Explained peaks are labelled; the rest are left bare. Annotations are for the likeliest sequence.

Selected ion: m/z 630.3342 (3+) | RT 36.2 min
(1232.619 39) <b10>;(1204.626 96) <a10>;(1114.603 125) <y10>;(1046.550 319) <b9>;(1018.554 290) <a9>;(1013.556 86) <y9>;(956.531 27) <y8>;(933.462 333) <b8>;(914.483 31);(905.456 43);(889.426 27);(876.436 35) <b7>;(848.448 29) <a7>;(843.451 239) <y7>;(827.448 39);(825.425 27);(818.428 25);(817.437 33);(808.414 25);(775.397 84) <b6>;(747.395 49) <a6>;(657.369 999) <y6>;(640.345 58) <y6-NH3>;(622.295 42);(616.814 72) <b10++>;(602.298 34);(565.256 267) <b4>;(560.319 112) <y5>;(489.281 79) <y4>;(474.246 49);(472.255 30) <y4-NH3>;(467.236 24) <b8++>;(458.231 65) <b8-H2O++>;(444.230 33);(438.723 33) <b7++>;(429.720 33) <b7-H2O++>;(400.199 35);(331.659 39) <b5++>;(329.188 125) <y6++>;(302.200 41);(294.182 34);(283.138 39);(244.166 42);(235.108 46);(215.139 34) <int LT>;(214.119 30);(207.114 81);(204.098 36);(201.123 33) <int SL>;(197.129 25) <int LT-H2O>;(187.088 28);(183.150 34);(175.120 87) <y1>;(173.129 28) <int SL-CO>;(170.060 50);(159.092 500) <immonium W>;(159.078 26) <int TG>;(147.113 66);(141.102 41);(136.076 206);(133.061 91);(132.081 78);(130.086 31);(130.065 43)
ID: RFTC[Carbamidomethyl]PLTGLWPANSLR
Assignment confidence: 0.99
Not ruled out: n/a
Formula: C85H133N25O22S | Monoisotopic mass: 1887.9778 Da | Observed mass: 1887.981 Da | Residues the ladder does not order: R1-C4, N13-L15

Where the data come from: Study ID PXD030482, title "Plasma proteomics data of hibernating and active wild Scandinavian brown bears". The sample material stems from Ursus arctos arctos. Experimental condition: material: blood plasma (EDTA); extract: 50K MWCO filter permeate. The proteins underwent trypsin digestion. Fragmentation was carried out by HCD, with Q Exactive HF as the instrument.